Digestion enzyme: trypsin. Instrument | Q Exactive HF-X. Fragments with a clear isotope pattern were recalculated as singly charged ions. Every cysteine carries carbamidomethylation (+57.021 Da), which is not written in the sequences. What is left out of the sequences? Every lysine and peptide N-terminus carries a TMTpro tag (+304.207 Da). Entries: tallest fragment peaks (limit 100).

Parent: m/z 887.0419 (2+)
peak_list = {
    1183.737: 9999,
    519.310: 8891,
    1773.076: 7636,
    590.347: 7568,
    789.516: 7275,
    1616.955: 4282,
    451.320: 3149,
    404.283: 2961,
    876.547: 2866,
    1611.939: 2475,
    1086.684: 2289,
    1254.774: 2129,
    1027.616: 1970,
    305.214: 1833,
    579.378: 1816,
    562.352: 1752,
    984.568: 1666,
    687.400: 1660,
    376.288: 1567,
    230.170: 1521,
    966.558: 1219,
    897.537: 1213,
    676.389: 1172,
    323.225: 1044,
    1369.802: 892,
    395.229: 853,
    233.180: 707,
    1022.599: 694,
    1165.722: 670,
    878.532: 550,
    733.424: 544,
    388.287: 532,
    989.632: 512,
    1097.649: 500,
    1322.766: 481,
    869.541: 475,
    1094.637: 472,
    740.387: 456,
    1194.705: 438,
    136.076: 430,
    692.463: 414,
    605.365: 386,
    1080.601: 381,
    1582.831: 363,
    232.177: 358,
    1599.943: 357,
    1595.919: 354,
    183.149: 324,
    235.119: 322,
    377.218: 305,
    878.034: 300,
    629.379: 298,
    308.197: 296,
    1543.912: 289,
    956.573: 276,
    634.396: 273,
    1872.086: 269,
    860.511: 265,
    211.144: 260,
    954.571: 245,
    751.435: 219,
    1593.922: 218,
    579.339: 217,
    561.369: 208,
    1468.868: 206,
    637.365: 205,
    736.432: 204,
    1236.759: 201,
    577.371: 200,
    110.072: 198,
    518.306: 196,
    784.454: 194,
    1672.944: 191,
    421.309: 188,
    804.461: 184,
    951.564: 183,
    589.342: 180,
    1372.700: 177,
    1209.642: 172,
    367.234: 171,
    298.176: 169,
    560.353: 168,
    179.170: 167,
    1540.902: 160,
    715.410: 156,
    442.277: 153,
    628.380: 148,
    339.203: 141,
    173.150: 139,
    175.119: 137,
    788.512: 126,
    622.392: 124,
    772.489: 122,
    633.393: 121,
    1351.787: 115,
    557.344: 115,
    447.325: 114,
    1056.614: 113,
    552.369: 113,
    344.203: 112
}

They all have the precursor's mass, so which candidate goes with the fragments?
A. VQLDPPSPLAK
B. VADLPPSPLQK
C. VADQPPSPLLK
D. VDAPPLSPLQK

Candidate D. b and y ions matched to peaks: 5 for A, 13 for B, 6 for C and 19 for D.

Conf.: very high, 99%
Annotation:
1183.74  y8
519.31  b2
1773.08  p
590.35  b3
789.52  y4
451.32  y1
404.28  b1
876.55  y5
1086.68  y7
1254.77  y9
305.21  whole tag
579.38  y2
562.35  a3
984.57  b7
687.40  b4
376.29  a1
966.56  b7-H2O
897.54  b6
1369.80  y10
395.23  internal-PPLS
1165.72  y8-H2O
878.53  p-NH3^2
989.63  y6
1322.77  b10
869.54  a6
1194.71  b9
692.46  y3
605.37  internal-PPLSPL
183.15  internal-PL-CO
878.03  p-H2O^2
308.20  internal-PPL
956.57  a7
211.14  internal-PL
561.37  y2-H2O
1236.76  y9-H2O
784.45  b5
298.18  internal-PLS
339.20  internal-PLQ
772.49  y4-NH3
1351.79  y10-H2O